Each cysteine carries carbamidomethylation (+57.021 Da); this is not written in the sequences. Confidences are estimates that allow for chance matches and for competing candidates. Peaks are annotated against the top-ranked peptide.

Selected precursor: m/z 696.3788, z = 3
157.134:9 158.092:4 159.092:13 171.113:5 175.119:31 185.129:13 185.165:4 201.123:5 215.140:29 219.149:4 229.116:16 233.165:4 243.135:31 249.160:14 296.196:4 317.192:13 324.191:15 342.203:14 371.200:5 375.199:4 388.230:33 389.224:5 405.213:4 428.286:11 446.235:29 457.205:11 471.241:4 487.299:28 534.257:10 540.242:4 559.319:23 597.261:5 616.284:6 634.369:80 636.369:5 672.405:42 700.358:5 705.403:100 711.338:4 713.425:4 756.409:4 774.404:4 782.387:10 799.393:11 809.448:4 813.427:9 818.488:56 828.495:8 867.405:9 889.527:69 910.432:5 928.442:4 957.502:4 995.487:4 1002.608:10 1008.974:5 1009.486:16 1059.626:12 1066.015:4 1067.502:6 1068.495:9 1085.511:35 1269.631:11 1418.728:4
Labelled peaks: 175.119: y1, 317.192: y3, 388.230: y4, 487.299: y5, 634.369: y6, 705.403: y7, 818.488: y8, 889.527: y9, 1002.608: y10, 1059.626: y11, 243.135: b2, 342.203: b3, 471.241: b4, 1085.511: b11, 1269.631: b13, 158.092: y1-NH3, 371.200: y4-NH3, 324.191: b3-H2O, 1067.502: b11-H2O, 215.140: a2, 157.134: internal-IA-CO, 171.113: internal-GI, 185.129: internal-IA, 201.123: internal-VE-CO, 229.116: internal-VE, 457.205: internal-PTSGN
Leading candidate: ELVEPTSGNTGIALAFVAAAR
Conf.: very strong
Alternatives: none in contention
Chemical formula: C92H151N25O30 | Calculated monoisotopic mass: 2086.1059 Da | Bonds covered: 13 of 20 | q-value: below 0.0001 | Precursor neutral mass: 2086.115 Da

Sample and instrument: Proteolysis: trypsin. These are HCD spectra acquired on Q Exactive HF.